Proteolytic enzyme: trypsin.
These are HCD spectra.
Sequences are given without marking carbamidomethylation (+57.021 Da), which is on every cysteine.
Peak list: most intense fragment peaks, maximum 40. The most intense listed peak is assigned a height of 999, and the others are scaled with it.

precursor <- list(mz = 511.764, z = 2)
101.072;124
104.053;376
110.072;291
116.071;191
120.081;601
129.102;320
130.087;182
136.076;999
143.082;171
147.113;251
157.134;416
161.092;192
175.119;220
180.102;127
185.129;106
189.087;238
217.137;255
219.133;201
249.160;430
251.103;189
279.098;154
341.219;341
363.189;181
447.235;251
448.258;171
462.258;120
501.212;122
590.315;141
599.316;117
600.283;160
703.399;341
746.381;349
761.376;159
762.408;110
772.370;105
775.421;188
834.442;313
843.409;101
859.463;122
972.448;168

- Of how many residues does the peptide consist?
  9 residues long.

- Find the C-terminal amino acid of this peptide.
  Lysine, i.e. K.

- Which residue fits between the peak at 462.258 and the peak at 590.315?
  The spacing of 128.057 matches glutamine (Q), whose residue mass is 128.059.

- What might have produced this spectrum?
  STMLQVSEK
Probability correct: 99%

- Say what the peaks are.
  147.113: y1, 363.189: y3, 462.258: y4, 590.315: y5, 703.399: y6, 834.442: y7, 189.087: b2, 129.102: y1-H2O, 130.087: y1-NH3, 161.092: a2, 341.219: internal LQV, 101.072: Q immonium, 104.053: M immonium